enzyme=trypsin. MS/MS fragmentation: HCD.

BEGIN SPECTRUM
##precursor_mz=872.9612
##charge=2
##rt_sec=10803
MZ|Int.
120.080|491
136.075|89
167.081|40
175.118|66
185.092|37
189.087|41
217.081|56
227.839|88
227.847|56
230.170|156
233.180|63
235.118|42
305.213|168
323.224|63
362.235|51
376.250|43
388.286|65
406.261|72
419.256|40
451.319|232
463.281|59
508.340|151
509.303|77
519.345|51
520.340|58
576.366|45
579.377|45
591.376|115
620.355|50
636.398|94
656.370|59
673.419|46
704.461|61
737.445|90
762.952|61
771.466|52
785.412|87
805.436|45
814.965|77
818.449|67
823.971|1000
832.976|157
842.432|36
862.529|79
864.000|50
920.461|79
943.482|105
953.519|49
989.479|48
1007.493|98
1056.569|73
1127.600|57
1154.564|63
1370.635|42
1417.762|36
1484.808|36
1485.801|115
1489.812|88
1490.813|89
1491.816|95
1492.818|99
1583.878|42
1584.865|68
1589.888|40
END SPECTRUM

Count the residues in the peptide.
10 residues long.

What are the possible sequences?
* (+304.21)-GFFEGTIAS(+79.97)K(+304.21): confident, 99%

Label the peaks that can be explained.
451.319: y1, 362.235: b1, 509.303: b2, 656.370: b3, 785.412: b4, 842.432: b5, 943.482: b6, 1056.569: b7, 1127.600: b8, 520.340: y2-98, 591.376: y3-98, 704.461: y4-98, 862.529: y6-98, 823.971: p-98^2, 120.080: F immonium, 305.213: cleaved tag

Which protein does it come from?
Coatomer subunit alpha (COPA, P53621), residues 816 to 825.

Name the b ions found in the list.
b1, b2, b3, b4, b5, b6, b7 and b8.